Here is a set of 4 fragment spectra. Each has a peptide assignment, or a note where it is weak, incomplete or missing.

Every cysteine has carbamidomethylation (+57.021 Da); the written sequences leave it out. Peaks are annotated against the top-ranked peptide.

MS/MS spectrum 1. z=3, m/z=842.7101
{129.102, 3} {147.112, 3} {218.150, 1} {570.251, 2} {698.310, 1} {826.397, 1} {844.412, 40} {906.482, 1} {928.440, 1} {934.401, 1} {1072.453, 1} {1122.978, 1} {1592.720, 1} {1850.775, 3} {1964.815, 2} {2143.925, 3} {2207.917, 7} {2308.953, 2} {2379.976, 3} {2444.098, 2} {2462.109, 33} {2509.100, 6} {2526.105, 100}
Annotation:
- 129.102: y1-H2O
- 147.112: y1
- 218.150: y2
- 934.401: y8
- 1592.720: b13
- 1850.775: b15
- 1964.815: b16
- 2143.925: b18-CH4SO
- 2207.917: b18
- 2308.953: b19
- 2379.976: b20
- 2526.105: parent
Putative IDs: {"AFEEARRQM[+15.9949]VNEDEENQDTAK": "high"}
Molecular formula: C101H160N32O42S
Explained intensity: 59%
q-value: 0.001
Source protein: Nexilin (NEXN, Q0ZGT2)

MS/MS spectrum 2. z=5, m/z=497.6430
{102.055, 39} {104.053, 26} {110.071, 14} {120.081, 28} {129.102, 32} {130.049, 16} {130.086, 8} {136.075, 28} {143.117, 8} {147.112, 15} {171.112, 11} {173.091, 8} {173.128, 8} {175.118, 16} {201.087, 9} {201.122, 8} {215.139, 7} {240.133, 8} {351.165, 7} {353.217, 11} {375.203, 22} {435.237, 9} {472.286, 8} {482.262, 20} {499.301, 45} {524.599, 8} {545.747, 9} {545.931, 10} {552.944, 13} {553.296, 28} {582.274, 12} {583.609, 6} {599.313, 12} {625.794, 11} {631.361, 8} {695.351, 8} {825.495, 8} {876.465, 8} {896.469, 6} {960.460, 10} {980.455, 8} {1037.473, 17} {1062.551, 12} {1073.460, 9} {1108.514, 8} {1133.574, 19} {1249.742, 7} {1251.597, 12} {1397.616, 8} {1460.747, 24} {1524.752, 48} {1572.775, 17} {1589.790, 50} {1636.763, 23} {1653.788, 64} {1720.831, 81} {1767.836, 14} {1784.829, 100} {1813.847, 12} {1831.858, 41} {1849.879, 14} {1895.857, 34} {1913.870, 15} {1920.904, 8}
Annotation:
- 102.055: a1
- 104.053: imm M
- 110.071: imm H
- 173.091: int EA-CO
- 175.118: y1
- 201.087: int EA
- 240.133: b2-H2O
- 353.217: b3-H2O
- 435.237: y3
- 482.262: b4-H2O
- 553.296: b5-H2O
- 582.274: y4
- 631.361: y5-CH4SO
- 695.351: y5
- 896.469: y7-CH4SO
- 1460.747: y12-CH4SO
- 1589.790: y13-CH4SO
- 1636.763: y13-NH3
- 1653.788: y13
- 1720.831: y14-CH4SO
- 1784.829: y14
- 1849.879: y15-CH4SO
- 1895.857: y15-H2O
- 1913.870: y15
- 1920.904: y16-CH4SO
Putative IDs: {"EKLEAEMEAARHEHQLM[+15.9949]LM[+15.9949]R": "high"}
Molecular formula: C102H170N32O34S3
Explained intensity: 52%
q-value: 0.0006
Source protein: Paraspeckle component 1 (PSPC1, Q8WXF1)

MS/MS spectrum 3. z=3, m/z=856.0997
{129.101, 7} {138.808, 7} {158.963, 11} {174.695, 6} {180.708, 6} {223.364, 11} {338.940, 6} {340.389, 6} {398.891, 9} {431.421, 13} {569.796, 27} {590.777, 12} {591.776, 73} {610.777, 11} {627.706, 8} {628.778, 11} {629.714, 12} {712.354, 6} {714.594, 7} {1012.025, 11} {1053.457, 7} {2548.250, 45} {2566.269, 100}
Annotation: none made
Putative IDs: none found

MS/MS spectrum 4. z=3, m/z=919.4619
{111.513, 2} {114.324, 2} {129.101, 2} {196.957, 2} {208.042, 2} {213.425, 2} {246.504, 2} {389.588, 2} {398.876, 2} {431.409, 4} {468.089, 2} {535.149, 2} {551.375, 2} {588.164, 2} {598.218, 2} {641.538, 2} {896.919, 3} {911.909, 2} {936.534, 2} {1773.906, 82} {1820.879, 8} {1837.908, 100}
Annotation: none made
Putative IDs: not identified

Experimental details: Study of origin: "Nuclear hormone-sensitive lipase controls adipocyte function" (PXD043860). The sample is from Homo sapiens. Cleavage enzyme: trypsin. Instrument | Q Exactive. Multiply charged fragments may be listed at their singly charged m/z, since the data were charge-deconvoluted.